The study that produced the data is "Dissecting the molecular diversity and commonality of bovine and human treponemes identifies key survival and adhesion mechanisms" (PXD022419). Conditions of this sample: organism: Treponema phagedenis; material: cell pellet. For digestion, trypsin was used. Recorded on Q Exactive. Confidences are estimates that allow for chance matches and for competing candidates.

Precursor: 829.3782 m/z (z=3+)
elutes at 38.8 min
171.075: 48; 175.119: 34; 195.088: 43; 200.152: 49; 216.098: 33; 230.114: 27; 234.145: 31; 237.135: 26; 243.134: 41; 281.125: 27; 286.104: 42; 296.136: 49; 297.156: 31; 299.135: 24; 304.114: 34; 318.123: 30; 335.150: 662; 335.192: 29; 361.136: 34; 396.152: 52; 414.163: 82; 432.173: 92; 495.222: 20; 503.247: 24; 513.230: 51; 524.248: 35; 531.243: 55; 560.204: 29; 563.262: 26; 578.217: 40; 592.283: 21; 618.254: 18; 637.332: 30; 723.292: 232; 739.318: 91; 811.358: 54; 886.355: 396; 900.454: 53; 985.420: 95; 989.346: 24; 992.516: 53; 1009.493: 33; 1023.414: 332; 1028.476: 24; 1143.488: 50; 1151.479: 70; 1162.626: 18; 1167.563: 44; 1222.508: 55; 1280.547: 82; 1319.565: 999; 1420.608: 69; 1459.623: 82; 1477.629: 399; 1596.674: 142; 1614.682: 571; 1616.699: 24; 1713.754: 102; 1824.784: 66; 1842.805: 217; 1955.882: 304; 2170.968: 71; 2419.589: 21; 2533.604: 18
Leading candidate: AGSTDVIEVHGTPAQHYC(cam)IDC(cam)R
Estimated probability: 0.99
PTMs: carbamidomethylation on C18 and carbamidomethylation on C21 | Formula: C103H160N32O36S2 | Theoretical neutral mass: 2485.1114 Da | Cleavages seen: 17 of 21 | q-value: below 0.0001 | From protein: NAD-dependent protein deacetylase (cobB, A0A0B7H155) | Position in protein: 113-134 | Measured neutral mass: 2485.113 Da | Stretches of unproven order: A1-S3, T4-D5, I19-D20
Fragment ions:
175.119: y(1)
195.088: internal-HG
216.098: b(3)
237.135: internal-VH
243.134: internal-IE
286.104: internal-STD-H2O
296.136: internal-HGT
297.156: internal-PAQ
299.135: b(4)-H2O
304.114: internal-STD
318.123: y(2)-NH3
335.150: y(2)
361.136: internal-GSTD
414.163: b(5)-H2O
432.173: b(5)
503.247: a(6)
513.230: b(6)-H2O
531.243: b(6)
563.262: y(4)
723.292: y(5)
739.318: y(12)^2
886.355: y(6)
1009.493: b(10)
1023.414: y(7)
1151.479: y(8)
1167.563: b(12)
1222.508: y(9)
1319.565: y(10)
1420.608: y(11)
1459.623: y(12)-H2O
1477.629: y(12)
1596.674: y(13)-H2O
1614.682: y(13)
1713.754: y(14)
1824.784: y(15)-H2O
1842.805: y(15)
1955.882: y(16)